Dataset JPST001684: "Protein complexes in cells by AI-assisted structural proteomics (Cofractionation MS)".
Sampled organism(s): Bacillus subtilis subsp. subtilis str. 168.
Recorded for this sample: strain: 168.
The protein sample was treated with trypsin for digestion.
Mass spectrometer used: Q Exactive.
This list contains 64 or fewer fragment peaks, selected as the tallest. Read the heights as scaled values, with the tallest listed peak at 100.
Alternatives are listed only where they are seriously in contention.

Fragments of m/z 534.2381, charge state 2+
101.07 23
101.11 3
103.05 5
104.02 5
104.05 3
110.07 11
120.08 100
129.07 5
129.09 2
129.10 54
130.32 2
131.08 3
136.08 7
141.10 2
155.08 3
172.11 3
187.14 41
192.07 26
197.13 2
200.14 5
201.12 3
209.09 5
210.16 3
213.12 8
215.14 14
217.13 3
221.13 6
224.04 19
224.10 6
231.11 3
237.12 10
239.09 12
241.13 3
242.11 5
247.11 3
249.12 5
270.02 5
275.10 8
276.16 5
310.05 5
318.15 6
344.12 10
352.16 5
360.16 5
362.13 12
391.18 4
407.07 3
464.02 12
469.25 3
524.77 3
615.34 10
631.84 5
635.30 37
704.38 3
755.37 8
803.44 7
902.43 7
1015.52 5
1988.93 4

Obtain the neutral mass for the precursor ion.
It comes to 1066.462 Da, via (m/z − 1.00728) × 2.

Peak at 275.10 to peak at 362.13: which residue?
Spacing 87.03 -> serine (S), residue mass 87.03.

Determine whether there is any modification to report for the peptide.
Affirmative: cyclisation to pyroglutamate on the N-terminus.

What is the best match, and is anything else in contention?
(pyro)-QYSAPFDEK
Assignment confidence: 98%

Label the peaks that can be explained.
101.07 [immonium Q], 101.11 [immonium K], 120.08 [immonium F], 129.10 [y_1-H2O], 136.08 [immonium Y], 247.11 [a_2], 275.10 [b_2], 276.16 [y_2], 318.15 [y_5 2+], 344.12 [b_3-H2O], 360.16 [PFD internal], 362.13 [b_3], 391.18 [y_3], 635.30 [y_5]

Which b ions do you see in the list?
b2 and b3.

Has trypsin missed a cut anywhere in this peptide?
None present.

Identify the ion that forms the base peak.
You are looking at immonium F at m/z 120.08, which corresponds to the immonium ion of phenylalanine.

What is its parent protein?
Teichoic acid poly(glycerol phosphate) polymerase (tagF, P13485), residues 421 to 429.